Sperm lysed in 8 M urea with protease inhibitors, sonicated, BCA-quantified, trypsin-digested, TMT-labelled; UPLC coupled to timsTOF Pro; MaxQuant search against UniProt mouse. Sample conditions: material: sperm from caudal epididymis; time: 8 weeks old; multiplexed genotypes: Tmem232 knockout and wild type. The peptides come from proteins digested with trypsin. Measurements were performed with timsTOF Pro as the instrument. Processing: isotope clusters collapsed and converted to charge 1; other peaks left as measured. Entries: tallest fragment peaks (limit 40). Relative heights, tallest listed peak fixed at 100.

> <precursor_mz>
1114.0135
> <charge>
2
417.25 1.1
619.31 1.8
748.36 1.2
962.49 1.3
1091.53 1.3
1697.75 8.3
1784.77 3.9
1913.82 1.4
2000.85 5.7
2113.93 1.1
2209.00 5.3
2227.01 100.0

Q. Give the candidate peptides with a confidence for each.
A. LLSESPFSC(+57.02)DELTESDNKR, near certain

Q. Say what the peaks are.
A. {"417.25": "y3", "619.31": "y5", "748.36": "y6", "962.49": "y8", "1091.53": "y9", "1697.75": "y14", "1784.77": "y15", "1913.82": "y16", "2000.85": "y17", "2113.93": "y18", "2227.01": "p"}

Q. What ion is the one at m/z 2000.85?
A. The peak at m/z 2000.85 belongs to y17, i.e. the last 17 residues (SESPFSCDELTESDNKR), charge 1+.

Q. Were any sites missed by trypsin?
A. n = 1; after K18.